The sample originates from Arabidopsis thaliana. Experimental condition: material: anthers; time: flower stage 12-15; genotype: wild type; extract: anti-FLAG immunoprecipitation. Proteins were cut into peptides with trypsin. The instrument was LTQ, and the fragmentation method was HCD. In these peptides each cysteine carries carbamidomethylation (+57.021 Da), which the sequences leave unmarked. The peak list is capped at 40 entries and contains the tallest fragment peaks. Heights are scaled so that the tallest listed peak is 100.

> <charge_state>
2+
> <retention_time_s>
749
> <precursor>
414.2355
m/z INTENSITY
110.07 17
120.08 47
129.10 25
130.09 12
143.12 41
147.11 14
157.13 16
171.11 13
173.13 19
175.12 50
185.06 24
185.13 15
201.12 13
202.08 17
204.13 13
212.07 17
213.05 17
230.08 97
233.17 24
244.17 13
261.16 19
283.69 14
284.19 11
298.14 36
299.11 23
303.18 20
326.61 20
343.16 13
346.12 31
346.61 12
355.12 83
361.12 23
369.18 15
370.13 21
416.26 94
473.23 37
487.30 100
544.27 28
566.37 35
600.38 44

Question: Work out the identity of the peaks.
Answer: a2 = 143.12 | y5 = 473.23 | y6 = 544.27 | y1-H2O = 129.10 | y3 = 261.16 | y1 = 147.11 | y2 = 204.13 | b2 = 171.11 | y1-NH3 = 130.09 | b3 = 284.19

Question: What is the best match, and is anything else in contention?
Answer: GLIAPDGGK
Reliability: 0.99
Other contenders: nothing close

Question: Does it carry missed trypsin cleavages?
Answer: Zero missed sites.

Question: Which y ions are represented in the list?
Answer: y1, y2, y3, y5 and y6.